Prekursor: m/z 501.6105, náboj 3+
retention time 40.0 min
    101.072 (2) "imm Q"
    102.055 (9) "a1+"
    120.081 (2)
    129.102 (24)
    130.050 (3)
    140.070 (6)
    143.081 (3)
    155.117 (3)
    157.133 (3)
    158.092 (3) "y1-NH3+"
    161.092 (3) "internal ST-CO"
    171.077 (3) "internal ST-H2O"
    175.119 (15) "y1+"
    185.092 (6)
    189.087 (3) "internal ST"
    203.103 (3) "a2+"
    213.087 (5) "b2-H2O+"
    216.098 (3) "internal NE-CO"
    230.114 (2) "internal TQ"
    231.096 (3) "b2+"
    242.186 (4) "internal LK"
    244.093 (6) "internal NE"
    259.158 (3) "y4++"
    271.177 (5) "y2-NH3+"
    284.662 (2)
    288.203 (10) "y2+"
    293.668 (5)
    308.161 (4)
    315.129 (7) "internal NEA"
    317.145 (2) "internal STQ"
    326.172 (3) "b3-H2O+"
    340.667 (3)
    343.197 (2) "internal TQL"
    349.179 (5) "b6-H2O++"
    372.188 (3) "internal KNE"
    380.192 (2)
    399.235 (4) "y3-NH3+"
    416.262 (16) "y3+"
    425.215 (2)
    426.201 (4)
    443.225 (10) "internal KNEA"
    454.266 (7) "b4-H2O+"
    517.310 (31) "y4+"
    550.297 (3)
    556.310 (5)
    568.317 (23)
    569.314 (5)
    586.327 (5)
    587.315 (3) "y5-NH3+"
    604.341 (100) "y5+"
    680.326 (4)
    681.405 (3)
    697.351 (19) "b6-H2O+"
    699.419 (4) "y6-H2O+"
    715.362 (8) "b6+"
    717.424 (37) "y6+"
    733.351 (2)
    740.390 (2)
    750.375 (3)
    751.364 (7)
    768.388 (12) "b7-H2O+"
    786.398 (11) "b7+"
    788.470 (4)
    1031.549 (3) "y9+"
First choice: ETLKNEALSTQLR [99%]
Mods: none
Chemical formula: C63H111N19O23
Theoretical neutral mass: 1501.8100 Da
Precursor error: -0.2 ppm
Share of listed intensity explained: 72%
Cleavages seen: 9 of 12
Order not shown by the fragments: E1-T2, L3-K4, N5-E6

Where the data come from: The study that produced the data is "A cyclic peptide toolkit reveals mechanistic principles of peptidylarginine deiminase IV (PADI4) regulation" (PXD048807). Sample organism: Mus musculus. The sample: strain: E14 mouse embryonic stem cells; material: cell lysate; genotype: stable expression of human PADI4; extract: cyclic peptide pull-down. The protease used was trypsin. The instrument in this experiment was Q Exactive; ions were fragmented by HCD.